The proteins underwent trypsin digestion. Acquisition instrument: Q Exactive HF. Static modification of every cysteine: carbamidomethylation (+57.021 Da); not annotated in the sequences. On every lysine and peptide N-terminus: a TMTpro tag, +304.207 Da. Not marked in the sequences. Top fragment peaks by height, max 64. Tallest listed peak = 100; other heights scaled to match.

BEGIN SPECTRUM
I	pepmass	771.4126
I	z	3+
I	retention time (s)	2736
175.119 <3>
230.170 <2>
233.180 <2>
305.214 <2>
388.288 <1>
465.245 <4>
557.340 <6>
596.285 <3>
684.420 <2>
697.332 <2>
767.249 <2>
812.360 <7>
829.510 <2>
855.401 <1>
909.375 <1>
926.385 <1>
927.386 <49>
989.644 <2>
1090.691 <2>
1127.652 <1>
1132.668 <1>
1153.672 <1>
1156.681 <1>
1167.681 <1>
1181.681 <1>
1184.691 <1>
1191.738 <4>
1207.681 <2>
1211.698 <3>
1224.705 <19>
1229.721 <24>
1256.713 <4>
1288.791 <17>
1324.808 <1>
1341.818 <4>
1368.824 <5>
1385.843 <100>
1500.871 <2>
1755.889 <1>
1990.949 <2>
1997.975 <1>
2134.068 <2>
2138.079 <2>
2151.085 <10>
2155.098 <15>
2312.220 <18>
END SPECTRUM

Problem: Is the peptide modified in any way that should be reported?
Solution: No.

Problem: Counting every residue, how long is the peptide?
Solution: 15 residues.

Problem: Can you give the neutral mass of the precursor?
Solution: 2311.216 Da, which is the difference m/z − 1.00728 multiplied by 3.

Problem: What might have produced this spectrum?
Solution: CMTDDPPTTKPLTAR [high]

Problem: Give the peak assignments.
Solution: y1 175.119; tag ion 305.214; b1 465.245; y5 557.340; b2 596.285; y10-H2O++ 684.420; b3 697.332; b4 812.360; internal-PPTTK 829.510; b5-H2O 909.375; b5 927.386; y6 989.644; y7 1090.691; y8 1191.738; y9 1288.791; y10-NH3 1368.824; y10 1385.843; y11 1500.871; b10 1755.889; p 2312.220

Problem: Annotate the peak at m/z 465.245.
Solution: m/z 465.245 represents b1, namely the first residue (C), charge 1+.